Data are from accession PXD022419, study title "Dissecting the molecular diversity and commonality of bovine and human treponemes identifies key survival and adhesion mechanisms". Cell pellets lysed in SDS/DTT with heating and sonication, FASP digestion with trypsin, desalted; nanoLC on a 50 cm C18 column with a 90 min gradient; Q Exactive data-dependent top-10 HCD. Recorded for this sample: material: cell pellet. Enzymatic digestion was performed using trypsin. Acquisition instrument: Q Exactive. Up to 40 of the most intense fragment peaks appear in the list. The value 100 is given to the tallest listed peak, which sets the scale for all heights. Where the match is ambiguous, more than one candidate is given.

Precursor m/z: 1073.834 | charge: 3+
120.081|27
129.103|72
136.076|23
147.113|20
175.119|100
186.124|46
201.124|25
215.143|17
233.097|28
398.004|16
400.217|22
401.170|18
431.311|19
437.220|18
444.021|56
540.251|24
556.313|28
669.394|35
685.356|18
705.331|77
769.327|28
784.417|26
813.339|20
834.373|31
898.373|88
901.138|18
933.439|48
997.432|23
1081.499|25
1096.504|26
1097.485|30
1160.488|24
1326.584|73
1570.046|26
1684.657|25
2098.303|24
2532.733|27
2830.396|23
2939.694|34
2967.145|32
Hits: {"VGKDGVIDVGEAQTMETVTEYVEGM(ox)QFDR": "fairly high"}
Modifications: oxidation on M25
Theoretical neutral mass: 3218.4748 Da
Matched intensity: 55%
Bonds covered: 11 of 28
Protein match: Chaperonin GroEL (groEL, A0AA87TFM2)
Location: 168-196
Neutral mass: 3218.480 Da
Fragment matches:
imm. F 120.081
a2 129.103
imm. Y 136.076
y1 175.119
b4 400.217
internal-DVGE 401.170
y3 437.220
b6 556.313
b7 669.394
b14^2+ 685.356
y6-64 705.331
y6 769.327
b8 784.417
y7-64 834.373
y7 898.373
y8-64 933.439
y8 997.432
y9-64 1096.504
y9 1160.488